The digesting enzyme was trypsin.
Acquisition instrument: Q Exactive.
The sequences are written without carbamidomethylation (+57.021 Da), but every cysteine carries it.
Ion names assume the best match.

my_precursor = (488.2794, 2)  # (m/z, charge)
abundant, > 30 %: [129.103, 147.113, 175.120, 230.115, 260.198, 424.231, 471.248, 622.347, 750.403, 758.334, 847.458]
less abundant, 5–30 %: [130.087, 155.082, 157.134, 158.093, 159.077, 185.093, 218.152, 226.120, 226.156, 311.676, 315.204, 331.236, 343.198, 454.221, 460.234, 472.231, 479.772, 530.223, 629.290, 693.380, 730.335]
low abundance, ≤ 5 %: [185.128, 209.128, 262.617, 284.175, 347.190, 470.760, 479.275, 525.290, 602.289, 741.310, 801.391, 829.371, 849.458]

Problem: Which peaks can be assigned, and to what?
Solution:
* 158.093 = y1-NH3
* 175.120 = y1
* 209.128 = b2-NH3
* 226.120 = internal-PGA
* 226.156 = b2
* 311.676 = y5^2
* 347.190 = y6^2
* 424.231 = y8^2
* 460.234 = internal-PGAPH
* 479.275 = precursor-H2O^2
* 479.772 = precursor-NH3^2
* 525.290 = y4
* 622.347 = y5
* 693.380 = y6
* 750.403 = y7
* 847.458 = y8

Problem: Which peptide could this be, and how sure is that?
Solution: KPGAPHNVR (confidence 99%)